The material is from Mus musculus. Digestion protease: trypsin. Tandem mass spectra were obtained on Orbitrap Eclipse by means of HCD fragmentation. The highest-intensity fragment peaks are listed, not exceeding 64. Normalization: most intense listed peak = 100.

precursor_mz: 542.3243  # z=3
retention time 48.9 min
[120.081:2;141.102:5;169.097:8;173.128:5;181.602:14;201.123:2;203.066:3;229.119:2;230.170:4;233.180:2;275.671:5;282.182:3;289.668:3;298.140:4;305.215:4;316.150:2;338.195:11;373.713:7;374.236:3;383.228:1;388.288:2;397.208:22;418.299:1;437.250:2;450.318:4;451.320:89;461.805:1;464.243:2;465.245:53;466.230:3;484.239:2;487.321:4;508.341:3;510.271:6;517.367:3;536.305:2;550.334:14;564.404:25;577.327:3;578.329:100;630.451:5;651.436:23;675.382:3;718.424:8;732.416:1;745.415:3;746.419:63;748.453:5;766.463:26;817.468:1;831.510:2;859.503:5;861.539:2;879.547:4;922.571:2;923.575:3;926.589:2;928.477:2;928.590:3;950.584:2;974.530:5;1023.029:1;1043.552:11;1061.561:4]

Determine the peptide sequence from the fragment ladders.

Precursor at m/z 542.3243 and 3+, hence neutral mass 1623.951 Da.

From the C-terminus, the y series, with water plus one proton (19.018) as its origin:
y1 451.320: +432.302 = K(+304.21)
y2 564.404: +113.084 = L/I
y3 651.436: +87.032 = S
y4 766.463: +115.027 = D
y5 879.547: +113.084 = L/I
y6 950.584: +71.037 = A
MH+ - last y ion: 674.37 = a gap (residues unknown)

Reading the b ions from the N-terminus, with a proton (1.007) as the start:
b1 465.245: +464.238 = C(+57.02) with the terminal +304.21
b2 578.329: +113.084 = L/I
b3 675.382: +97.053 = P
b4 746.419: +71.037 = A
b5 859.503: +113.084 = L/I
b6 974.530: +115.027 = D
b7 1061.561: +87.031 = S
Going from the last b ion to the whole peptide (MH+ minus water): 545.39 = a gap that fits K(+304.21) + L/I (order open)

[TMTpro]-C[Carbamidomethyl]IPALDSLK[TMTpro] matches; calculated mass 1623.952 Da. Telling L from I takes more than these masses.

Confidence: 0.99
Peak assignments:
141.102 internal PA-CO
169.097 internal PA
173.128 internal SL-CO
201.123 internal SL
203.066 internal DS
229.119 internal LD
282.182 internal IPA
298.140 internal LDS-H2O
305.215 intact tag
316.150 internal LDS
397.208 internal PALD
437.250 a1+
451.320 y1+
465.245 b1+
484.239 internal PALDS
550.334 a2+
564.404 y2+
578.329 b2+
651.436 y3+
675.382 b3+
718.424 a4+
746.419 b4+
748.453 y4-H2O+
766.463 y4+
831.510 a5+
859.503 b5+
861.539 y5-H2O+
879.547 y5+
950.584 y6+
974.530 b6+
1043.552 b7-H2O+
1061.561 b7+